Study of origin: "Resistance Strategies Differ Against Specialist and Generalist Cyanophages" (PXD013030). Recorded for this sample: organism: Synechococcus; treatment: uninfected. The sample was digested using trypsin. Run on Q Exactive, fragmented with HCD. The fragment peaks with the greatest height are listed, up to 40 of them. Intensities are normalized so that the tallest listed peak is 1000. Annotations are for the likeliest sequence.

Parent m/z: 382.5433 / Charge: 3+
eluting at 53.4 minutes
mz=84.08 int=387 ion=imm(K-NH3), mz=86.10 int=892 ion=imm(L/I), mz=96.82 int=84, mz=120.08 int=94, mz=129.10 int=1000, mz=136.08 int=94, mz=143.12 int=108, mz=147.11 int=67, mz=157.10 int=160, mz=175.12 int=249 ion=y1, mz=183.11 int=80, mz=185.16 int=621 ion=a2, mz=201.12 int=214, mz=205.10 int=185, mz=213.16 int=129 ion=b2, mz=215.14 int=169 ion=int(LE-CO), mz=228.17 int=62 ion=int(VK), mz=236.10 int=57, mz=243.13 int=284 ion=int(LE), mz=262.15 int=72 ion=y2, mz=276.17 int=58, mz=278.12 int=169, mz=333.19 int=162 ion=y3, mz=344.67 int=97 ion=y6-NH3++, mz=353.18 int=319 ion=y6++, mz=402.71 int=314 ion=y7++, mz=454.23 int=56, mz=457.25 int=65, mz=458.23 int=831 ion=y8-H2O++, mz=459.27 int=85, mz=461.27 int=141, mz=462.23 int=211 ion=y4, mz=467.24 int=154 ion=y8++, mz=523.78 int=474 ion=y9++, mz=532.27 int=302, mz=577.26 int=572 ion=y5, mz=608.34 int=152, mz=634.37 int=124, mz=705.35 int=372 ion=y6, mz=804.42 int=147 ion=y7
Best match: VLEVKDEASR
Match confidence: very strong, 99%
Modified residues: none
Formula: C48H84N14O18
Calculated monoisotopic mass: 1144.6088 Da
Intensity explained: 66%
Cleavages seen: 9 of 9
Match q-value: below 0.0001